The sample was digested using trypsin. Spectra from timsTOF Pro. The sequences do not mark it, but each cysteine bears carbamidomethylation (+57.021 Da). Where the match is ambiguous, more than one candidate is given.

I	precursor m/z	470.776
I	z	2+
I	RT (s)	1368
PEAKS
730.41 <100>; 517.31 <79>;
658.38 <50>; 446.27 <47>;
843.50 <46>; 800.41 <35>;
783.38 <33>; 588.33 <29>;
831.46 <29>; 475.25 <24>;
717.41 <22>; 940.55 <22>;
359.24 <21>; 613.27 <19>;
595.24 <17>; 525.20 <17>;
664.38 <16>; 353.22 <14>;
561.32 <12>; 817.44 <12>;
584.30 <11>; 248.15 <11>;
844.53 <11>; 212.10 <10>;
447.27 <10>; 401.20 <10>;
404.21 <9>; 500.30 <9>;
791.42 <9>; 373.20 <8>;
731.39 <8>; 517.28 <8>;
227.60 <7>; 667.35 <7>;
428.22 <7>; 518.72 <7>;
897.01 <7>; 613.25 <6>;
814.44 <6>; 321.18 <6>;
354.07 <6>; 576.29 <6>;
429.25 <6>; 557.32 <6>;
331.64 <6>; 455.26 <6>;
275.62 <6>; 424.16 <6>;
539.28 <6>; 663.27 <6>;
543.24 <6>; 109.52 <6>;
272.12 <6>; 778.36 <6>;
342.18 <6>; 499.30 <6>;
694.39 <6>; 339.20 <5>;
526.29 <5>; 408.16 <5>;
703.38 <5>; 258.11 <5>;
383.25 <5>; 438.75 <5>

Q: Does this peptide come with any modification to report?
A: Nope.

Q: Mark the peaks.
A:
ion	m/z
y8	730.41
y9	843.50
y6	588.33
y5	475.25
precursor	940.55
b4	353.22
y4	404.21
y7-H2O^2+	321.18

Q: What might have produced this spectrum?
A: PLAAIAAGEK (prob. 0.98)

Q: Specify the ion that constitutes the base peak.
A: The peak at m/z 730.41 comes from y8, that is, the last 8 residues (AAIAAGEK), charge 1+.

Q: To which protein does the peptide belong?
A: Glutamate 5-kinase (proB, B8GYI6), residues 252 to 261.

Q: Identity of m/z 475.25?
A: The peak at m/z 475.25 belongs to y5, i.e. the last 5 residues (AAGEK), charge 1+.

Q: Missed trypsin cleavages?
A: The peptide contains none.